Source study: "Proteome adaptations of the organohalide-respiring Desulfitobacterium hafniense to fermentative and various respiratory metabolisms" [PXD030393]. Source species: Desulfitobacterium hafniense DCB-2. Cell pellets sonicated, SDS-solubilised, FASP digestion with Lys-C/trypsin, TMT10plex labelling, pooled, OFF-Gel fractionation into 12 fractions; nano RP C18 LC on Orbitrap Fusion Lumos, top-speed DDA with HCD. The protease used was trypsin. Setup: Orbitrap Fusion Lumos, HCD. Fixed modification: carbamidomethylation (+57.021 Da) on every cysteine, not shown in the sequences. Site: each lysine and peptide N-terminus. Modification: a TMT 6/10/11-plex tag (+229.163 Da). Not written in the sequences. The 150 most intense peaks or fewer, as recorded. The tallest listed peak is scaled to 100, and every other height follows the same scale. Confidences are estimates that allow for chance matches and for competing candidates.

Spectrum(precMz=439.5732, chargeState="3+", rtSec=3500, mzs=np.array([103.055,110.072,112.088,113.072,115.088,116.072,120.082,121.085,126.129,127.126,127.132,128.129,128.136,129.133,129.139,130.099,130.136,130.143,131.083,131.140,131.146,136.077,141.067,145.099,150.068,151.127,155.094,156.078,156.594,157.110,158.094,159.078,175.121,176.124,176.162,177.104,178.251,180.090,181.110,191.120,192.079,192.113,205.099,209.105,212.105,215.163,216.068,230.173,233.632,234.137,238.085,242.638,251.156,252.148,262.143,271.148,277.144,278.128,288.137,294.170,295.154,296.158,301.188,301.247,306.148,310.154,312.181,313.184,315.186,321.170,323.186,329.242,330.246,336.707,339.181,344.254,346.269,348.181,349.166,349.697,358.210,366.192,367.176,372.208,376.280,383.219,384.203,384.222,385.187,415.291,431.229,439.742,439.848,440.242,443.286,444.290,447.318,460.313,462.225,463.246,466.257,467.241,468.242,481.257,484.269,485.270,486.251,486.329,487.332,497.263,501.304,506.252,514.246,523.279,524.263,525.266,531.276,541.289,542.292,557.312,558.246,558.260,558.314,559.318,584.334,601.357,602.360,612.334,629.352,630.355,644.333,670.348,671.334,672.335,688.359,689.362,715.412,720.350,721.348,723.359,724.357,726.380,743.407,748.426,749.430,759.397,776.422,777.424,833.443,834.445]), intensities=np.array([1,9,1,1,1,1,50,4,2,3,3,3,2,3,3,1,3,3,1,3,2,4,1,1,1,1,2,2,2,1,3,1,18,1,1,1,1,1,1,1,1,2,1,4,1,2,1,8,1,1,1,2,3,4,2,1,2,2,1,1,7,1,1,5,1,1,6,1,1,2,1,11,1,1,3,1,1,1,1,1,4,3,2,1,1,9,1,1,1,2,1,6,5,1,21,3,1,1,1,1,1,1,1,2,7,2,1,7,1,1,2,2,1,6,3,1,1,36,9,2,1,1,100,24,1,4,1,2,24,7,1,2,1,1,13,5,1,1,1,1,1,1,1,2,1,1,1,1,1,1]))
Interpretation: VNDAFGTAHR
Confidence: 0.99
Modifications: only the fixed ones
Chemical formula: C54[13C]4H90N17[15N]O17
Mass error: +10.8 ppm
Bond coverage: 9 of 9
Taxon: Desulfitobacterium hafniense
Termini: one end was not made by the enzyme
Residues the ladder does not order: none
Identified fragments:
immonium H	110.072
immonium R-NH3	112.088
immonium F	120.082
immonium F M+1	121.085
reporter	126.129
reporter	127.126
reporter	127.132
reporter	128.129
reporter	128.136
reporter	129.133
reporter	129.139
reporter	130.136
reporter	130.143
int. GT-CO	131.083
reporter	131.140
reporter	131.146
int. GT-H2O	141.067
y2^2	156.594
y1-H2O	157.110
y1-NH3	158.094
int. GT	159.078
y1	175.121
y1 M+1	176.124
int. FG-CO	177.104
int. AH-CO	181.110
y3^2	192.113
int. FG	205.099
int. AH	209.105
whole tag	230.173
y4-H2O^2	233.632
y4^2	242.638
y5-H2O^2	262.143
y5^2	271.148
int. FGT-H2O	288.137
y2-H2O	294.170
y2-NH3	295.154
y2-NH3 M+1	296.158
a1	301.247
int. FGT	306.148
int. TAH	310.154
y2	312.181
y2 M+1	313.184
b1	329.242
b1 M+1	330.246
y3-NH3	366.192
int. GTAH	367.176
y3	383.219
y3 M+1	384.222
a2	415.291
b2	443.286
b2 M+1	444.290
y4-H2O	466.257
y4-NH3	467.241
y4	484.269
y4 M+1	485.270
y5-H2O	523.279
y5-NH3	524.263
y5-NH3 M+1	525.266
y5	541.289
y5 M+1	542.292
b3	558.314
b3 M+1	559.318
a4	601.357
a4 M+1	602.360
b4	629.352
b4 M+1	630.355
y6-H2O	670.348
y6-NH3	671.334
y6-NH3 M+1	672.335
y6	688.359
y6 M+1	689.362
a5	748.426
a5 M+1	749.430
y7	759.397
b5	776.422
b5 M+1	777.424
b6	833.443
b6 M+1	834.445